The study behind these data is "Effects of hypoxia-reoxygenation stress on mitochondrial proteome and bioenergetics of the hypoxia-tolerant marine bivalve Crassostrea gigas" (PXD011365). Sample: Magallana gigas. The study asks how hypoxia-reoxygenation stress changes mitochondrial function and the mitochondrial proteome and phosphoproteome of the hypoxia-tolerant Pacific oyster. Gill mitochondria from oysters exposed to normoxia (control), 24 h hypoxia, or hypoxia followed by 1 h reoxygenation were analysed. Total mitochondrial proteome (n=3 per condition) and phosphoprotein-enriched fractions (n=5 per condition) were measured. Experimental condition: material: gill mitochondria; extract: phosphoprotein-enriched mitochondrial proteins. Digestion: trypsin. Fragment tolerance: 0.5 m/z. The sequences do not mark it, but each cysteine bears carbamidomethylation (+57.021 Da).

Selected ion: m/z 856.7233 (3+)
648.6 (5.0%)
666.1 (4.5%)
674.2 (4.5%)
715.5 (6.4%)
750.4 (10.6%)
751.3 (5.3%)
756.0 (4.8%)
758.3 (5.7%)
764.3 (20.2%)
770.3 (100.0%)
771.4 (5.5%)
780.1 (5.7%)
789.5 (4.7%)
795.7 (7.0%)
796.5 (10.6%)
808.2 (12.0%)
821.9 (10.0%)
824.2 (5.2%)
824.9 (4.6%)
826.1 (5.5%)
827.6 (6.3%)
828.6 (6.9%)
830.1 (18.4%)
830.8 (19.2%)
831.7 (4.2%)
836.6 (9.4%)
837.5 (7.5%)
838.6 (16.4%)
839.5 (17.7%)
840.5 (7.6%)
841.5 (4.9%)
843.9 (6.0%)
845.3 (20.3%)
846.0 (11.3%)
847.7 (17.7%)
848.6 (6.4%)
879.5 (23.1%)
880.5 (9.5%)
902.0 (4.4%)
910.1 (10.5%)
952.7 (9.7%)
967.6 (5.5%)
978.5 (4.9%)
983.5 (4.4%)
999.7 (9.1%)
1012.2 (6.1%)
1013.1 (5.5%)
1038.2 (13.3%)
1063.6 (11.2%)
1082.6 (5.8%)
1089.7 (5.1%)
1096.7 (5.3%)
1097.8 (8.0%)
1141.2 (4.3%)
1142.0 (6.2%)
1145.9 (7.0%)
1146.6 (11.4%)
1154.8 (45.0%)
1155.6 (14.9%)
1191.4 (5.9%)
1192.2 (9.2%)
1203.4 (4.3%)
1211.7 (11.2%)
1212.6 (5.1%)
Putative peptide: FLPSTSPTKEEEEDVEDEEVMK (confidence 99%)
PTMs: none; Formula: C109H170N24O45S; Intensity explained: 35%; Precursor neutral mass: 2567.148 Da; Residues the ladder does not order: F1-L2, P3-D14, D17-K22
Fragment matches: 750.4 y6+; 751.3 y6+ isotope; 770.3 y20+++; 836.6 b15-H2O++; 845.3 b15++; 879.5 y7+; 880.5 y7+ isotope; 910.1 b16++; 978.5 y8+; 1154.8 y20++